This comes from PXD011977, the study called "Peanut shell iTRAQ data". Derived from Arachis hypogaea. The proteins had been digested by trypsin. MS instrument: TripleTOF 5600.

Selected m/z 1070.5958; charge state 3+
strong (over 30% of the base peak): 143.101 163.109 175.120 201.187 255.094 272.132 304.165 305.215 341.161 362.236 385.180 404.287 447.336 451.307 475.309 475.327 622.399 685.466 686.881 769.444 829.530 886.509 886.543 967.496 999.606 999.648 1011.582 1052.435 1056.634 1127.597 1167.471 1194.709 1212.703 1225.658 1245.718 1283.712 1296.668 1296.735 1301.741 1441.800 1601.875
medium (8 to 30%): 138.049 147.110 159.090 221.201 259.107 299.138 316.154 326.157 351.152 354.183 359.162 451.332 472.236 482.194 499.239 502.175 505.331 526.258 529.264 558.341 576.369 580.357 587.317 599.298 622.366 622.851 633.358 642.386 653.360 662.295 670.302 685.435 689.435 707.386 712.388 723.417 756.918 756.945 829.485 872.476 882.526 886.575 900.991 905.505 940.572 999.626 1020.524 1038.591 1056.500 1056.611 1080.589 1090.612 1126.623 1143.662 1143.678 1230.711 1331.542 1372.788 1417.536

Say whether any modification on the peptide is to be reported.
Yes. What should be reported: an iTRAQ 8-plex tag on the N-terminus, deamidation on N23 and an iTRAQ 8-plex tag on K29.

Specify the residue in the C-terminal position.
Residue: lysine (K).

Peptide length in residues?
29 amino acid residues.

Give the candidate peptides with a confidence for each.
[iTRAQ8plex]-GLPLGSGLGSSAASAAAAAVAVN[Deamidated]EIFGNK[iTRAQ8plex]
Confidence: 98%
Next best: nothing close

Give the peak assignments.
* 305.215 = tag ion
* 362.236 = b1
* 475.327 = b2
* 685.466 = b4
* 769.444 = y4
* 882.526 = y5
* 886.543 = b7
* 999.606 = b8
* 1011.582 = y6
* 1056.634 = b9
* 1126.623 = y7
* 1143.662 = b10
* 1212.703 = b11-H2O
* 1225.658 = y8
* 1230.711 = b11
* 1283.712 = b12-H2O
* 1296.735 = y9
* 1301.741 = b12
* 1372.788 = b13
* 1441.800 = b14-H2O
* 1601.875 = b16

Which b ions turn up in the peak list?
b1, b2, b4, b7, b8, b9, b10, b11, b12, b13 and b16.